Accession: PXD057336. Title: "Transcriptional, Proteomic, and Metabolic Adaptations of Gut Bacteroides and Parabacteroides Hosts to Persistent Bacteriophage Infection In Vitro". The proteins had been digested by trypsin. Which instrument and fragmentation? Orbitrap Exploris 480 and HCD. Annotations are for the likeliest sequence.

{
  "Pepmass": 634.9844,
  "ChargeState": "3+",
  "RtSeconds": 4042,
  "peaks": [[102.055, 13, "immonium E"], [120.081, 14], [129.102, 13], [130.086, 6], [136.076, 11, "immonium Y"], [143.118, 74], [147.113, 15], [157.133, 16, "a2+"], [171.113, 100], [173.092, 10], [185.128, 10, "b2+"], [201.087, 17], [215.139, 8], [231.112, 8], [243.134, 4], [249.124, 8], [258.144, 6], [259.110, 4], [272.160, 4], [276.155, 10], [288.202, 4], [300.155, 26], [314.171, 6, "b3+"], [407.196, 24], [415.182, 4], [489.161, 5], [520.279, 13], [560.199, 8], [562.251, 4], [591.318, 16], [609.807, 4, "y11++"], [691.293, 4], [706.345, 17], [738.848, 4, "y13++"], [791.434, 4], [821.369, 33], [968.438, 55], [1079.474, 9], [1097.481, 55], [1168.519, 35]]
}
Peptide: AIEIEEGNAM[Oxidation]AHYLLGR
Probability correct: 75%
Could also be: YMDIALQHISNPMLEK - 5%; something unlisted - 20%
Measured neutral mass: 1901.931 Da
Probable second peptide in the scan: VAEFDDALMEK/2 at m/z 634.30, with y1+ 147.113, b2+ 171.113, y2+ 276.155, b3+ 300.155, y3+ 407.196, y4+ 520.279, b5+ 562.251, y5+ 591.318, y6+ 706.345, y7+ 821.369, y8+ 968.438, y9+ 1097.481, y10+ 1168.519